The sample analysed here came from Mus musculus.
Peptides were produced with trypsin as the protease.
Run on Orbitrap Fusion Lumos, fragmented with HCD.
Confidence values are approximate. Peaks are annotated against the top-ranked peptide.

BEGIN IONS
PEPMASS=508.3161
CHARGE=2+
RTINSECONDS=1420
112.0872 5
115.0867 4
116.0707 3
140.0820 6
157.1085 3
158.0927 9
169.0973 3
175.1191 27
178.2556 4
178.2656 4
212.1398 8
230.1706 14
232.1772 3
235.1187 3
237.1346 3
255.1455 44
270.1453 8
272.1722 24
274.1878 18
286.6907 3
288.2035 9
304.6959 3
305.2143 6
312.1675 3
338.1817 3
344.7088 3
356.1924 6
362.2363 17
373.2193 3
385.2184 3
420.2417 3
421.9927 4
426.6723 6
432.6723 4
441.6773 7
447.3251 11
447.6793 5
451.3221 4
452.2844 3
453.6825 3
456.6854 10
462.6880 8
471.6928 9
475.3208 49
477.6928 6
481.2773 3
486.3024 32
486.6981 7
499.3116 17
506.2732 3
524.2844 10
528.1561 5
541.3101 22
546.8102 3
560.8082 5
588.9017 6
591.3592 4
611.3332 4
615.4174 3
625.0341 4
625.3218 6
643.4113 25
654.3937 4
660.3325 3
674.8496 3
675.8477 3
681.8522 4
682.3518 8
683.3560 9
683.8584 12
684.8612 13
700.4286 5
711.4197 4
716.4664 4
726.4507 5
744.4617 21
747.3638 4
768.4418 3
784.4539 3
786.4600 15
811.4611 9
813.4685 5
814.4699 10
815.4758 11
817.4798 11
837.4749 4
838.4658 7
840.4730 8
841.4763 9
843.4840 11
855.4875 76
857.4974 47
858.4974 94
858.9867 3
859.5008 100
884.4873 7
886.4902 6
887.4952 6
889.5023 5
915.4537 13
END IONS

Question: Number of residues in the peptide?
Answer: Number of residues: 7.

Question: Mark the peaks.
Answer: 112.0872 [immonium R-NH3] | 157.1085 [y1-H2O] | 158.0927 [y1-NH3] | 175.1191 [y1] | 255.1455 [y2-NH3] | 270.1453 [internal PAT] | 272.1722 [y2] | 305.2143 [tag ion] | 356.1924 [y3-NH3] | 362.2363 [b1] | 373.2193 [y3] | 447.3251 [a2] | 475.3208 [b2] | 499.3116 [prec-H2O++] | 524.2844 [y5-NH3] | 541.3101 [y5] | 615.4174 [a4] | 643.4113 [b4] | 654.3937 [y6] | 716.4664 [a5] | 726.4507 [b5-H2O] | 744.4617 [b5]

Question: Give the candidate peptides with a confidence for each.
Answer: [TMTpro]-GIPATPR (fairly confident)

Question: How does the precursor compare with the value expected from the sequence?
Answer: Taking 508.3146 as the calculated m/z, the error equals +2.9 ppm.

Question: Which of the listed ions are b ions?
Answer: b1, b2, b4 and b5.

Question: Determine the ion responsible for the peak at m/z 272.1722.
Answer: Peak m/z 272.1722 -> y2: the last 2 residues (PR), charge 1+.

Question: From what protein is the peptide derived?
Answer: Glycogen debranching enzyme (Agl, F8VPN4), residues 1273 to 1279.